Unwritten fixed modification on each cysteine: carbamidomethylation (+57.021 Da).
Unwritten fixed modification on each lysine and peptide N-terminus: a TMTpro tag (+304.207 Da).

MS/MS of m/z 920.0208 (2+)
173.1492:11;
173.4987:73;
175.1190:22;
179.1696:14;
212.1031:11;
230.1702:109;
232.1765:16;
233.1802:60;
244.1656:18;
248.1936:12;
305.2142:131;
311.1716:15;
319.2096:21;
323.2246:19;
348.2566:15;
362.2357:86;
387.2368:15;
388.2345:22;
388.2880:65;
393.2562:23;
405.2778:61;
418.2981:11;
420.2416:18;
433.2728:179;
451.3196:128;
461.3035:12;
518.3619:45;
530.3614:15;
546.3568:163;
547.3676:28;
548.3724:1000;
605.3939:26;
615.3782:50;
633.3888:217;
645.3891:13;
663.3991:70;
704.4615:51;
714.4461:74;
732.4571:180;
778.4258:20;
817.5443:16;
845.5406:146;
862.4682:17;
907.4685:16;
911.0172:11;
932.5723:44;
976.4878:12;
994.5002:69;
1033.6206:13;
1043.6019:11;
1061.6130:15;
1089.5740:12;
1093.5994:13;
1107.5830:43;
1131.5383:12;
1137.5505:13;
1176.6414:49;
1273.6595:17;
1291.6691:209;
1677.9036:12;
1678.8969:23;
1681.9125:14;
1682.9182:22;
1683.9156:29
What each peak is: 451.3196 [y1 +K], 548.3724 [y2 +P], 663.3991 [y3 +D], 778.4258 [y4 +D], 907.4685 [y5 +E], 994.5002 [y6 +S], 1107.5830 [y7 +I], 362.2357 [b1 +G], 433.2728 [b2 +A], 546.3568 [b3 +L], 633.3888 [b4 +S], 732.4571 [b5 +V], 845.5406 [b6 +I], 932.5723 [b7 +S], 1061.6130 [b8 +E], 1176.6414 [b9 +D], 1291.6691 [b10 +D], 530.3614 [y2-H2O], 645.3891 [y3-H2O], 976.4878 [y6-H2O], 1089.5740 [y7-H2O], 615.3782 [b4-H2O], 714.4461 [b5-H2O], 1043.6019 [b8-H2O], 1273.6595 [b10-H2O], 405.2778 [a2], 518.3619 [a3], 605.3939 [a4], 704.4615 [a5], 817.5443 [a6], 1033.6206 [a8], 911.0172 [p-H2O++], 305.2142 [whole tag]
Possible peptides: {"GALSVISEDDPK": "near certain"}
Mods: only the fixed ones
Error: -0.6 ppm
From protein: FHF complex subunit HOOK interacting protein 2A (Fhip2a, D4A3I5)
Measured neutral mass: 1838.027 Da
Order not fixed by the main ion series: none

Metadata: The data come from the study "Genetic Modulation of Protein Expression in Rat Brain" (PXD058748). Sample origin: Rattus norvegicus. Experimental condition: material: whole brain. Digested with trypsin. Measured on Orbitrap Fusion (HCD).